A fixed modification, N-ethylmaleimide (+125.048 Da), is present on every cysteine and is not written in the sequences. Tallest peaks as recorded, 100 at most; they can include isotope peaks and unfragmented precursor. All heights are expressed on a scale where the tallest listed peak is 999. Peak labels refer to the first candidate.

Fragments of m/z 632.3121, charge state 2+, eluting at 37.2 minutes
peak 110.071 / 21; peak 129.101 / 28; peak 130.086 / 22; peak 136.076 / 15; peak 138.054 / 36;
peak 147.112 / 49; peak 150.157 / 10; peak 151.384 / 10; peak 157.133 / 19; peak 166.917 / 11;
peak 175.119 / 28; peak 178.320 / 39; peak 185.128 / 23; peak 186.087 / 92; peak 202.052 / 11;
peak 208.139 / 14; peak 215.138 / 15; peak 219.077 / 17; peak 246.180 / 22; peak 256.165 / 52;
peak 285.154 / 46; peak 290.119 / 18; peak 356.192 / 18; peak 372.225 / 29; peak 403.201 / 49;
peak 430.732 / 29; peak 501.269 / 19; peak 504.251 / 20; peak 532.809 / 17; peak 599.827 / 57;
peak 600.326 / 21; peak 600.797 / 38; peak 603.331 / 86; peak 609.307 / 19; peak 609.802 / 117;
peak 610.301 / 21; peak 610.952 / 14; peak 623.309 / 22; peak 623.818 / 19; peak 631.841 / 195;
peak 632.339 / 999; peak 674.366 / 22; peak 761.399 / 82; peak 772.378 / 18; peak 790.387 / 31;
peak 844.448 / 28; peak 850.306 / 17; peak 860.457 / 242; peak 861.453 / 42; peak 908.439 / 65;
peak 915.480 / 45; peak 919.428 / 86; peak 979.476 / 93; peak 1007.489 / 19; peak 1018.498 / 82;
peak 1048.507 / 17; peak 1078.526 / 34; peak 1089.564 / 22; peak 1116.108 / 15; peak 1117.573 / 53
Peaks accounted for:
175.12	y1+
186.09	b2+
285.15	b3+
356.19	b4+
603.33	y5+
623.31	p-H2O++
674.37	y6+
761.40	y7+
908.44	y8+
979.48	y9+
1078.53	y10+
Sequence: ANVAM[Oxidation]SAPIMSR
Confidence: near certain, 99%
Modified residues: oxidation on M5 | Matched intensity: 17% | Cleavages seen: 7 of 11 | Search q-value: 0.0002 | Residues the ladder does not order: A1-N2, P8-S11

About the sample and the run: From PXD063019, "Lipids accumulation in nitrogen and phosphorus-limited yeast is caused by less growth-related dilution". The study covers Yarrowia lipolytica and Rhodotorula toruloides. Experimental condition: strain: IFO0880; material: cells; method: label-free data-dependent acquisition, Orbitrap Fusion Lumos. Protein digestion was performed with trypsin. For these spectra the fragmentation method was HCD.